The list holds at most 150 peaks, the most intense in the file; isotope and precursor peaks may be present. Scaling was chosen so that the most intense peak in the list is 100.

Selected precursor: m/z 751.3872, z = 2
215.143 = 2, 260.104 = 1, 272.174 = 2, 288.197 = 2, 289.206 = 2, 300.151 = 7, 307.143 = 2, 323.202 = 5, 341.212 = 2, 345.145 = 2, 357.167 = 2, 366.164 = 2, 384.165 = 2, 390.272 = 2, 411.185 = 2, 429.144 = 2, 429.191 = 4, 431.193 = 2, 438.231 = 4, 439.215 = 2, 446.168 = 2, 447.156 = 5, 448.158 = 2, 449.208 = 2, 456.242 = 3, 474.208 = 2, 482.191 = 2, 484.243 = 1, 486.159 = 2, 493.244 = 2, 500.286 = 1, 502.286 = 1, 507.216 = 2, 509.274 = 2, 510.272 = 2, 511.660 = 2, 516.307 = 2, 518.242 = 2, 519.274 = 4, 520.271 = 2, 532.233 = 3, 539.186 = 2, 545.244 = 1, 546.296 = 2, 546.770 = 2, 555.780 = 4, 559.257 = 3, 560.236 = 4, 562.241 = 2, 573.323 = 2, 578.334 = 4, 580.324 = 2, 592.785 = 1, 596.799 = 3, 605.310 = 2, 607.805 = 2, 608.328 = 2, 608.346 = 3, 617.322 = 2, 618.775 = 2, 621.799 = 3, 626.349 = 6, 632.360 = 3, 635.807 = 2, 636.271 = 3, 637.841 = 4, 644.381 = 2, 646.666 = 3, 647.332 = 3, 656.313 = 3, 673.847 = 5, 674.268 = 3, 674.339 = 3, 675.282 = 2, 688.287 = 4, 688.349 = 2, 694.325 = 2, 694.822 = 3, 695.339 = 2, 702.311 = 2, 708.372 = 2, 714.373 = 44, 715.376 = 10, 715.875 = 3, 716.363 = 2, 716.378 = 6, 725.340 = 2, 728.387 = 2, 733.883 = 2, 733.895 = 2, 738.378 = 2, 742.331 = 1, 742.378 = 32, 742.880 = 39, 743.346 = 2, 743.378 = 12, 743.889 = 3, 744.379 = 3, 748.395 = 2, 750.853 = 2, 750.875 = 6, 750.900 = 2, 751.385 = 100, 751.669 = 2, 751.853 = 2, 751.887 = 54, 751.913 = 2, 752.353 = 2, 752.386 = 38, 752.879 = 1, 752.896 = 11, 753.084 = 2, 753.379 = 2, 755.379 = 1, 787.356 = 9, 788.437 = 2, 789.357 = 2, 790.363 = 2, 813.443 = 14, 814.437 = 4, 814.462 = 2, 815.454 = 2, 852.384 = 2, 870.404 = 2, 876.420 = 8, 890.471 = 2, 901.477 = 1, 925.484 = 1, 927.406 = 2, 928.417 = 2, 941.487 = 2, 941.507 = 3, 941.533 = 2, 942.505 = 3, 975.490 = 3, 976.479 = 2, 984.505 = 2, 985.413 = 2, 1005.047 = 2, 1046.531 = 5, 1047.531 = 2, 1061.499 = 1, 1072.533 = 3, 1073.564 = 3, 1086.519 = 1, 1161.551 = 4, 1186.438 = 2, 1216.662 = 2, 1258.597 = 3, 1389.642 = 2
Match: [+42.0106]-LGKDAVEDLESVGK (favoured, 75%); alternatively LGK[+42.0106]DAVEDLESVGK (outside chance, 5%)
Positional isomers that this scan does not fully resolve.
Source protein: Dermcidin (DCD, P81605)
Measured neutral mass: 1500.760 Da
Interpreted peaks for the leading candidate:
- y5, 519.274
- y6, 632.360
- y8, 876.420
- y9, 975.490
- y10, 1046.531
- y11, 1161.551
- y13++, 673.847
- b3, 341.212
- b4, 456.242
- b6, 626.349
- b7, 755.379
- b8, 870.404
- b3-H2O, 323.202
- b4-H2O, 438.231
- b4-NH3, 439.215
- b5-H2O, 509.274
- b6-H2O, 608.346
- b7-NH3, 738.378
- precursor-H2O++, 742.378
- precursor-NH3++, 742.880
- precursor++, 751.385
- internal-AVE, 300.151
- precursor-NH3++ iso1, 743.378
- precursor++ iso1, 751.887
- precursor++ iso2, 752.386
- y10 iso1, 1047.531

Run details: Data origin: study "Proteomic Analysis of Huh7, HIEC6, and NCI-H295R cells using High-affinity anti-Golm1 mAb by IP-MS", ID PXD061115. Derived from Homo sapiens. Conditions of this sample: strain: HIEC-6; treatment: anti-Golm1 (GP73) antibody pull-down; extract: immunoprecipitation. Proteins were cut into peptides with trypsin. Note that the instrument was Bruker Daltonics timsTOF series.